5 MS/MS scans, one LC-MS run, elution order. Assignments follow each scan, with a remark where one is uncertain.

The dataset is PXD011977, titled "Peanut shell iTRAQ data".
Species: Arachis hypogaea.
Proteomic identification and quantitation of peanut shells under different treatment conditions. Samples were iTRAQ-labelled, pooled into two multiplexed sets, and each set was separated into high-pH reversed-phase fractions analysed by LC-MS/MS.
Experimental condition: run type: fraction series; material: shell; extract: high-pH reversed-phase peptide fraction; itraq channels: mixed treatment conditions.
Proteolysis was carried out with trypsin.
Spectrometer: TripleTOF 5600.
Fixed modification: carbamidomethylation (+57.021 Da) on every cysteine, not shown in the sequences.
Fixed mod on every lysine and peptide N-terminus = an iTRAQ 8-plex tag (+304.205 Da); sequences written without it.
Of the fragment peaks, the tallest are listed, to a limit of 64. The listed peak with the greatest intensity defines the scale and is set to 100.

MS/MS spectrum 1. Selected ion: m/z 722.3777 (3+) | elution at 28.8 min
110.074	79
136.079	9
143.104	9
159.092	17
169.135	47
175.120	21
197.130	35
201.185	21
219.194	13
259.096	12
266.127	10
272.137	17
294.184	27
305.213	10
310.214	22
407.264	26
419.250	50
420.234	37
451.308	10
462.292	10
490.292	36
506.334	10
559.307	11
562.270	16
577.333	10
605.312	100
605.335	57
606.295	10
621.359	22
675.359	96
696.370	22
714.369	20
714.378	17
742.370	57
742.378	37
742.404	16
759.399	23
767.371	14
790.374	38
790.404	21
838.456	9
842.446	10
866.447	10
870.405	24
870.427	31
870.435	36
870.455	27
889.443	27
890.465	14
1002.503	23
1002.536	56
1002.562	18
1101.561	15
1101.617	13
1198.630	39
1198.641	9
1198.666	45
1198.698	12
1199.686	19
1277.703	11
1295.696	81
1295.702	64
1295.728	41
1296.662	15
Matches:
- NAN(+0.98)HQPPVLVDLSWNR, 98%
PTMs: deamidation on N3
Peak assignments:
y1 175.120
y4 562.270
y5 675.359
y6 790.374
y7 889.443
y8 1002.536
y9 1101.617
y10 1198.666
y11 1295.702
b1 419.250
b2 490.292
b3 605.312
b4 742.378
b5 870.435
y2-NH3 272.137
y11-H2O 1277.703
a2 462.292
a3 577.333
a4 714.378
a5 842.446
int(PV-CO) 169.135
int(PV) 197.130
int(HQ) 266.127
int(PVL) 310.214
int(PPVL) 407.264
int(PPVLV) 506.334
int(PPVLVD) 621.359
H immonium 110.074
W immonium 159.092
tag ion 305.213

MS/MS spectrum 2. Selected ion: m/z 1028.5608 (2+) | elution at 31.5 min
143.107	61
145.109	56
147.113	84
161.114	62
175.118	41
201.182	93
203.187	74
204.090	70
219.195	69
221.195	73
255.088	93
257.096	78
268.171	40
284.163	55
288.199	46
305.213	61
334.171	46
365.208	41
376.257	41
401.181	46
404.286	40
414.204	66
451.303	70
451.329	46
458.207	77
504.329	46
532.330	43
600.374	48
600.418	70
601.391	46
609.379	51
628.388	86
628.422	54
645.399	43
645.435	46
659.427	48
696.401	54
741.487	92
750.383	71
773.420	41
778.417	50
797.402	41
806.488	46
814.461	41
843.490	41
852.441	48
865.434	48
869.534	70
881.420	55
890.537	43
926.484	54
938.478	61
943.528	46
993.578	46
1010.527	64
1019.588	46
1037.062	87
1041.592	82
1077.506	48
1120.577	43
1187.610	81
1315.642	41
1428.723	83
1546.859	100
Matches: no confident match

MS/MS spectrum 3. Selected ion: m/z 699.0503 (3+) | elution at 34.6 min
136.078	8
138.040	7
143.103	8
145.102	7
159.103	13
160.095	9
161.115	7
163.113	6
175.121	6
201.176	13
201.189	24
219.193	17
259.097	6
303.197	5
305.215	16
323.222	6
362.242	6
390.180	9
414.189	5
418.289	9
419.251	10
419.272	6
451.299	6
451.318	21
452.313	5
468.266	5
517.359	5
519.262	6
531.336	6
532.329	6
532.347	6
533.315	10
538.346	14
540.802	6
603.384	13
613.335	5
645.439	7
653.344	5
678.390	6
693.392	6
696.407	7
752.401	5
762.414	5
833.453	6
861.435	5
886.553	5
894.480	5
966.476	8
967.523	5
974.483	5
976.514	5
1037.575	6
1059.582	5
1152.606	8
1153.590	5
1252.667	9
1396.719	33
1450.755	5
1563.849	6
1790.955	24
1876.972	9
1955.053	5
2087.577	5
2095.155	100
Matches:
- NLILQGDATFSASK + a sodium ion in place of a proton (+21.982 Da) (site open), 40%
Peak assignments:
y1 451.318
y2 538.346
y4 696.407
y11 1450.755
y12 1563.849
b1 419.251
b2 532.347
b5 886.553
b9 1252.667
y4-H2O 678.390
p-NH3+++ 693.392
p 2095.155

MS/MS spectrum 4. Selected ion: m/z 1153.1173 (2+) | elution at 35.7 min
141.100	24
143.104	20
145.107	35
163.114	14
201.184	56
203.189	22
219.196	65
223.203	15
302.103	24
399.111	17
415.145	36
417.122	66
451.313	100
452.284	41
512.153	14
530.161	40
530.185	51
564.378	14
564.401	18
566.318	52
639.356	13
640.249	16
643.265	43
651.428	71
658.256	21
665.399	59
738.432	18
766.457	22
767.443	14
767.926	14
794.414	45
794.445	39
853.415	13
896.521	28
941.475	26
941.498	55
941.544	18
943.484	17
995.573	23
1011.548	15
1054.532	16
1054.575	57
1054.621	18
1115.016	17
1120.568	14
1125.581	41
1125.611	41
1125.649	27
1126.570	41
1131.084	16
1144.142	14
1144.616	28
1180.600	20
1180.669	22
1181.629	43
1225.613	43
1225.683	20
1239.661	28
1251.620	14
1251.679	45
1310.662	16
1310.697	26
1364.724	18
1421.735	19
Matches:
- FNVEFIAGGATQN(+0.98)SIK, 99%
PTMs: deamidation on N13
Protein match: Adenosine kinase (Ahy_A02g005504, A0A445E7D6)
Peak assignments:
y1 451.313
y2 564.401
y3 651.428
y4 766.457
y6 995.573
y9 1180.669
y10 1251.679
b1 452.284
b2 566.318
b3 665.399
b4 794.445
b5 941.498
b6 1054.575
b7 1125.611
b9 1239.661
b10 1310.697
p-H2O++ 1144.142
p-NH3++ 1144.616

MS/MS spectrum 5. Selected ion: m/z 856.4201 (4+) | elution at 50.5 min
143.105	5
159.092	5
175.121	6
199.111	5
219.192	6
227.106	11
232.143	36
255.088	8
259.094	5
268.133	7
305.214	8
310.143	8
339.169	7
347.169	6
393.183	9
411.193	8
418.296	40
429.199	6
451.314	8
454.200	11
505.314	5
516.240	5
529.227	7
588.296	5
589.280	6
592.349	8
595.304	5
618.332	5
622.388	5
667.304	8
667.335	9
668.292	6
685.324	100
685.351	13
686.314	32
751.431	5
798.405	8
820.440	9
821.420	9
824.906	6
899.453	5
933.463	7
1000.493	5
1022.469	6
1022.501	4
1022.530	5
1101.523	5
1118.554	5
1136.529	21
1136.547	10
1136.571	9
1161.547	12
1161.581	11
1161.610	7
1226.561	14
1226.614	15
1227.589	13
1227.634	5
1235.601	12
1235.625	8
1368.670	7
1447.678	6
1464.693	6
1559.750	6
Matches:
- ISSNNSNNVGDGLAFFIAAPETTIPPGSN(+0.98)GR, 75%
Peak assignments:
y1 175.121
y2 232.143
y3 347.169
y7 685.324
y8 798.405
y9 899.453
y10 1000.493
y12 1226.614
y14 1368.670
b1 418.296
b3 592.349
b5 820.440
y7-H2O 667.304
y7-NH3 668.292
b8-NH3 1118.554
b13-NH3 1559.750
int(PETT) 429.199
tag ion 305.214